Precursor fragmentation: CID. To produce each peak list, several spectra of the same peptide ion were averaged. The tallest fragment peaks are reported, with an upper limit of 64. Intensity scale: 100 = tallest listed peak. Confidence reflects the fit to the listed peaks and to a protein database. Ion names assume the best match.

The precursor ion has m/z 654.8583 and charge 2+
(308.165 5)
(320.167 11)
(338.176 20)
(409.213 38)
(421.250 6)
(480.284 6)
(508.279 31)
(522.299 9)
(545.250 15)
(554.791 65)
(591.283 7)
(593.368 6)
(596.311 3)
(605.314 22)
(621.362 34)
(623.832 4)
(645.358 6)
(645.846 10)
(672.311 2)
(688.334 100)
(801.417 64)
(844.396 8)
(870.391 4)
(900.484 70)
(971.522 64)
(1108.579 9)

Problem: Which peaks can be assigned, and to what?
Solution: y5 at 591.283 | y6 at 688.334 | y7 at 801.417 | y8 at 900.484 | y9 at 971.522 | y10 at 1108.579 | y10²⁺ at 554.791 | y11²⁺ at 605.314 | b3 at 338.176 | b4 at 409.213 | b5 at 508.279 | b6 at 621.362 | y11-H2O²⁺ at 596.311 | b3-H2O at 320.167 | a5 at 480.284 | a6 at 593.368 | parent-H2O²⁺ at 645.846 | int HAV at 308.165 | int HAVL at 421.250

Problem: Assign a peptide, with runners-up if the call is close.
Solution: VTHAVLPGMVER
Est. probability: 99%

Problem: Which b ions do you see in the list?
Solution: b3, b4, b5 and b6.

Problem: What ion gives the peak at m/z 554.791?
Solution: That peak, m/z 554.791, is y10²⁺: the last 10 residues (HAVLPGMVER), charge 2+.

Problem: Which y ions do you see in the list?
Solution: y5, y6, y7, y8, y9, y10 and y11.